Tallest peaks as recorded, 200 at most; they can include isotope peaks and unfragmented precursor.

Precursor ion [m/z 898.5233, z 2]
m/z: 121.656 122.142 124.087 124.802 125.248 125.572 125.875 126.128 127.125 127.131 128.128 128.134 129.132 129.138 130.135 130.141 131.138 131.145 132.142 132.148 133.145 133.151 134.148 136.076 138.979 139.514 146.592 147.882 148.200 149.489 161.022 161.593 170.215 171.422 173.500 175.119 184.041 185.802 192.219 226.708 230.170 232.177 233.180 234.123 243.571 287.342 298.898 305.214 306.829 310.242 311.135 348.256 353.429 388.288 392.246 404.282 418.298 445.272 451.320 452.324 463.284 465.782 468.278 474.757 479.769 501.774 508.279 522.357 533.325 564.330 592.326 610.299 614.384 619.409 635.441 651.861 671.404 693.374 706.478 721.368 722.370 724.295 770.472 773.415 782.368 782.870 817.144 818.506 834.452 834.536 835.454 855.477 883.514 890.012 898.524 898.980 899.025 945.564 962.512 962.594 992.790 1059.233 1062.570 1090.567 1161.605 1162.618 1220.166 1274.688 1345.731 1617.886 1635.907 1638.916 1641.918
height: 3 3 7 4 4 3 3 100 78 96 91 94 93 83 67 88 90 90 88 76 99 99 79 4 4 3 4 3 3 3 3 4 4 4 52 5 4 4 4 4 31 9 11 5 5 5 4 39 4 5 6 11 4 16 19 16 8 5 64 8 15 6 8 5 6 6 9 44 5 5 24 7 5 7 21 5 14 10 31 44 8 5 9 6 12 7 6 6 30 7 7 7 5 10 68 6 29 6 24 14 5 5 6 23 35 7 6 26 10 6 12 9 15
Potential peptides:
1) [TMTpro]-SAEELQQALAK[TMTpro] | near certain
Elemental formula: C66[13C]14H136N16[15N]4O25 | Monoisotopic mass: 1795.0337 Da | Protein match: Golgin subfamily A member 4 (Golga4, Q5U4E6) | Protein positions: 835-845 | Protein's organism: Rattus norvegicus | Stretches of unproven order: none
Assigned peaks: 126.128 reporter | 127.125 reporter | 127.131 reporter | 128.128 reporter | 128.134 reporter | 129.132 reporter | 129.138 reporter | 130.135 reporter | 130.141 reporter | 131.138 reporter | 131.145 reporter | 132.142 reporter | 132.148 reporter | 133.145 reporter | 133.151 reporter | 134.148 reporter | 305.214 whole tag | 392.246 b(1) | 445.272 b(2)-H2O | 451.320 y(1) | 452.324 y(1) iso1 | 463.284 b(2) | 522.357 y(2) | 564.330 a(3) | 592.326 b(3) | 635.441 y(3) | 693.374 a(4) | 706.478 y(4) | 721.368 b(4) | 722.370 b(4) iso1 | 834.452 b(5) | 834.536 y(5) | 835.454 b(5) iso1 | 890.012 parent-NH3++ | 898.524 parent++ | 899.025 parent++ iso1 | 945.564 y(6)-NH3 | 962.512 b(6) | 962.594 y(6) | 1062.570 a(7) | 1090.567 b(7) | 1161.605 b(8) | 1162.618 b(8) iso1 | 1274.688 b(9) | 1345.731 b(10)

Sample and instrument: The sample under study is from Rattus norvegicus. Conditions of this sample: material: whole brain. Protease used: trypsin. MS/MS on Orbitrap Fusion, fragmentation by HCD.